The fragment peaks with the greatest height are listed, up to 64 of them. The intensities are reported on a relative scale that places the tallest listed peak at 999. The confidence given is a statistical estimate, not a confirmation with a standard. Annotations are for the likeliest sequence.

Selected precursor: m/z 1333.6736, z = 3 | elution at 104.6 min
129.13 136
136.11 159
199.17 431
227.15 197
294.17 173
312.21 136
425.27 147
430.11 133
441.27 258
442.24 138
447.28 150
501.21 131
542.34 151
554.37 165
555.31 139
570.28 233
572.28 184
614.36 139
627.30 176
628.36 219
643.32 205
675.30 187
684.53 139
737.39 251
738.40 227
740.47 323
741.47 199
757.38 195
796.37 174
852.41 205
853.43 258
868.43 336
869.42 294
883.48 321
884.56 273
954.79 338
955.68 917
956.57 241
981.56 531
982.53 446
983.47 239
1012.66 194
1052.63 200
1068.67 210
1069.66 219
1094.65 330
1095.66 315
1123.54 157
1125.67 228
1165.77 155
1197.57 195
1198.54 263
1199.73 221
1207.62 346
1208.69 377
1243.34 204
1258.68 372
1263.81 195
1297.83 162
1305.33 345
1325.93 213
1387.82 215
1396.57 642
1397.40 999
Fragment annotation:
1396.57 y25++
199.17 a2
1258.68 b24++
1207.62 b11
954.79 y16++
1094.65 b10
853.43 b8
1068.67 y8 or y29+++
852.41 y6
227.15 b2
1197.57 y9
796.37 b7
136.11 Imm-Y
447.28 y3
425.27 b4
684.53 y11++
129.13 y1-H2O
430.11 y3-NH3
Potential peptides:
1) IIPTLEEGLQLPSPTATSQLPLESDAVECLNYQHYK selected as M+1: 50%
2) IIPTLEEGLQLPSPTATSQLPLESDAVECLN(+0.98)YQHYK: 10%
3) IIPTLEEGLQLPSPTATSQ(+0.98)LPLESDAVECLNYQHYK: 10%
4) IIPTLEEGLQ(+0.98)LPSPTATSQLPLESDAVECLNYQHYK: 5%
Observed mass: 3997.999 Da (M+1 peak)

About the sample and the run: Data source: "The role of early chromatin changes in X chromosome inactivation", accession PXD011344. Sampled organism(s): Mus musculus. Conditions of this sample: strain: TX1072 female embryonic stem cell line or derived clone; material: embryonic stem cell nuclear extract; extract: anti-FLAG immunoprecipitation, on-bead digest. Protease for the digest: trypsin. Acquisition: HCD on Orbitrap Fusion. Fragments were measured at unit resolution, so match them within 0.5 m/z.